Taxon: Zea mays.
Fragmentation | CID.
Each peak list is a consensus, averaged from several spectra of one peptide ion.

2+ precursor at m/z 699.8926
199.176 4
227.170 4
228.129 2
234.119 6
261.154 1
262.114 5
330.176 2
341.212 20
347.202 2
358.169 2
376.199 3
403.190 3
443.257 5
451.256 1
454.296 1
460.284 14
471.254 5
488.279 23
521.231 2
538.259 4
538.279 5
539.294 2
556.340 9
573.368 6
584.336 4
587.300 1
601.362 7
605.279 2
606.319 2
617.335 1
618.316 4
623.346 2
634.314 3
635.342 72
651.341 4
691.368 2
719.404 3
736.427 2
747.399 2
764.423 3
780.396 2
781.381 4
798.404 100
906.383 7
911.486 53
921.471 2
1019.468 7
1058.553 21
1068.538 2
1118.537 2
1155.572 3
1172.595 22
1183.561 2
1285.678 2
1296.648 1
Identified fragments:
  199.176 a_2
  227.170 b_2
  228.129 internal-LN
  234.119 internal-NF-CO
  261.154 internal-FI
  262.114 internal-NF
  341.212 b_3
  451.256 y_3
  460.284 a_4
  471.254 b_4-NH3
  488.279 b_4
  538.259 internal-NFIY
  573.368 a_5
  584.336 b_5-NH3
  601.362 b_5
  617.335 y_5-H2O
  618.316 y_5-NH3
  635.342 y_5
  691.368 precursor-NH3 2+
  736.427 a_6
  747.399 b_6-NH3
  764.423 b_6
  780.396 y_6-H2O
  781.381 y_6-NH3
  798.404 y_6
  911.486 y_7
  1058.553 y_8
  1155.572 y_9-NH3
  1172.595 y_9
  1285.678 y_10
Match: LLNFIYPSLYR
Assignment confidence: confident, 99%
Modifications: none | Chemical formula: C69H103N15O16 | Theoretical neutral mass: 1397.7707 Da | Explained intensity: 84%